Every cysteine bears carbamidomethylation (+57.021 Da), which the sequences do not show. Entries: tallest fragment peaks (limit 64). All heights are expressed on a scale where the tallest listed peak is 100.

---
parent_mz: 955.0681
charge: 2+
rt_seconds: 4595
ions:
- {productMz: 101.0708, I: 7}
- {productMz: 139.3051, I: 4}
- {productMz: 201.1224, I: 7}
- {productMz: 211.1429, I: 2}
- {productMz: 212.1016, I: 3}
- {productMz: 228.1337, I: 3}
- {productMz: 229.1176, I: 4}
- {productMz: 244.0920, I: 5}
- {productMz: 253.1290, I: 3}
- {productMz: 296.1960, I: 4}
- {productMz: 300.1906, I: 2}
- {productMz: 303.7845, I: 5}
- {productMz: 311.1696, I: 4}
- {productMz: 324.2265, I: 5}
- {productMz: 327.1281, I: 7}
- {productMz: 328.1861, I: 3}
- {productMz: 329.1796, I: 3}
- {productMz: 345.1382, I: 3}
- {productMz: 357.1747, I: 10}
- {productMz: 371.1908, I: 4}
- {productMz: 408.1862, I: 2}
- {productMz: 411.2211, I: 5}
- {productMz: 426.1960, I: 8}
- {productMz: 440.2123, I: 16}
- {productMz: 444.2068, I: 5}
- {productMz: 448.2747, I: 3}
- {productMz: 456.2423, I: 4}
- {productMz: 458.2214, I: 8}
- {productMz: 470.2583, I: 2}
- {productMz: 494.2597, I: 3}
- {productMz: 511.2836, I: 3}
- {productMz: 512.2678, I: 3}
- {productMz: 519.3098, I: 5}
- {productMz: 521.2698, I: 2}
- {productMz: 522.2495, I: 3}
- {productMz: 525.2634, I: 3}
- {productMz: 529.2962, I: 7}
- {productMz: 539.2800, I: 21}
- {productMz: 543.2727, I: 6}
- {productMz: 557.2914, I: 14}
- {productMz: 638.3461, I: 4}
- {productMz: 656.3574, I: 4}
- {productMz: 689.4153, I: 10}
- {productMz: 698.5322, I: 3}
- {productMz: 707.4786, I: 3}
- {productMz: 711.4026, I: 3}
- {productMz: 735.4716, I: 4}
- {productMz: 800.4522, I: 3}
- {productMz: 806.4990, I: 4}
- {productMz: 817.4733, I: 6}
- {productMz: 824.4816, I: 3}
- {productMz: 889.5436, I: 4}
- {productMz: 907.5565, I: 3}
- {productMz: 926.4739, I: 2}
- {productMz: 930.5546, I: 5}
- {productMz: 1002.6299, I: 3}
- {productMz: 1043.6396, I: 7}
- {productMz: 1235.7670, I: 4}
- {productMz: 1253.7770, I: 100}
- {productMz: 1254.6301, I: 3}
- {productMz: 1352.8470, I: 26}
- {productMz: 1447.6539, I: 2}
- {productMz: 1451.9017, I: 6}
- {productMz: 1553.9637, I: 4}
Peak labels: y4 = 448.27, y5 +A = 519.31, y7 +GL = 689.42, y8 +Q = 817.47, y9 +L = 930.55, y10 +L = 1043.64, y12 +PI = 1253.78, y13 +V = 1352.85, y14 +V = 1451.90, b2 +LD = 229.12, b3 +Q = 357.17, b4 +T = 458.22, b5 +V = 557.29, b6 +V = 656.36, y8-NH3 = 800.45, y12-H2O = 1235.77, b4-H2O = 440.21, b5-H2O = 539.28, b6-H2O = 638.35, a2 = 201.12, a3 = 329.18, a5 = 529.30, internal PI = 211.14, internal DQ = 244.09, internal VVP = 296.20, internal TVV = 300.19, internal PIL = 324.23, internal DQT-H2O = 327.13, internal DQT = 345.14, internal DQTV = 444.21, immonium Q = 101.07
Potential peptides:
1) LDQTVVPILLQGLATLSK, 0.99
Mods: none; Theoretical neutral mass: 1908.1296 Da; Share of listed intensity explained: 73%; Bonds covered: 11 of 17; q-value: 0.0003; From protein: Protein dpy-30 homolog (LOC116301309, A0A6P8II37); Location: 72-89; Specificity: one end was not made by the enzyme

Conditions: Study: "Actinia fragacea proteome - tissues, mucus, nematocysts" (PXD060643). In terms of species, the sample is from Actinia fragacea. Recorded for this sample: extract: SDT buffer protein extract, trypsin digest. Protein cleavage by trypsin. Mass spectrometer Q Exactive HF, fragmentation HCD.